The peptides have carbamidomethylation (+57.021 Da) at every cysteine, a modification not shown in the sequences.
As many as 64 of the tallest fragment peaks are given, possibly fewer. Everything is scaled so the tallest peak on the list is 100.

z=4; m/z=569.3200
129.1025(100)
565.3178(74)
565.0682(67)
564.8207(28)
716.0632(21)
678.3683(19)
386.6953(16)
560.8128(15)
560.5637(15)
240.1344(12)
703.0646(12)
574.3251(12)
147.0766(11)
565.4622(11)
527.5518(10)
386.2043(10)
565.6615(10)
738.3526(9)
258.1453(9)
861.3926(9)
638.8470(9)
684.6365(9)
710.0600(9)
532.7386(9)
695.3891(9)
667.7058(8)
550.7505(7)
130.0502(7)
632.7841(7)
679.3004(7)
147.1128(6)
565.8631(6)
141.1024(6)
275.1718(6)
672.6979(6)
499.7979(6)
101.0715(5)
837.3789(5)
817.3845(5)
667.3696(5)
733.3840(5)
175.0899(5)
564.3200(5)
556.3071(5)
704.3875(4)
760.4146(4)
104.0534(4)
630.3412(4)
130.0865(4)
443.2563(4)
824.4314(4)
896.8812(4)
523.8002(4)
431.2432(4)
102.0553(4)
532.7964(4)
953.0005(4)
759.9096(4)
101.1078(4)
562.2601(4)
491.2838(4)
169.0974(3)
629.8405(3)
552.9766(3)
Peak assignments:
* 147.1128 = y1 +K
* 275.1718 = y2 +Q
* 733.3840 = y6
* 431.2432 = y7^2+ +K
* 523.8002 = y9^2+ +GK
* 574.3251 = y10^2+ +T
* 638.8470 = y11^2+ +E
* 695.3891 = y12^2+ +L
* 759.9096 = y13^2+ +E
* 824.4314 = y14^2+ +E
* 953.0005 = y16^2+ +EK
* 678.3683 = y17^3+ +K
* 716.0632 = y18^3+ +L
* 443.2563 = b7^2+
* 499.7979 = b8^2+ +L
* 564.3200 = b9^2+ +E
* 552.9766 = b14^3+
* 667.3696 = b17^3+ +QSK
* 710.0600 = b18^3+ +Q
* 129.1025 = y1-H2O
* 130.0865 = y1-NH3
* 258.1453 = y2-NH3
* 565.3178 = y10-H2O^2+
* 629.8405 = y11-H2O^2+
* 491.2838 = b8-NH3^2+
* 101.1078 = a1
* 564.8207 = precursor-H2O^4+
* 565.0682 = precursor-NH3^4+
* 101.0715 = imm(Q)
* 102.0553 = imm(E)
* 630.3412 = y11-H2O^2+ 13C
* 667.7058 = b17^3+ 13C
* 760.4146 = y13^2+ 13C
Matches:
  KLKEKEELETGKKDQSKQK (near certain, 99%)
Modified residues: none
Molecular formula: C97H172N28O34
Mass error: -3.6 ppm
Species: Homo sapiens
Observed mass: 2273.251 Da
Stretches of unproven order: E4-K5, G11-K12, Q15-K17

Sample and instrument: Taxonomy: Homo sapiens. The sample: strain: K562; material: cytoplasmic fraction; extract: total protein; method: nanoLC-MS/MS Q Exactive Plus, data-dependent; fraction: unfractionated. The proteins were cleaved with trypsin. Fragmented using HCD.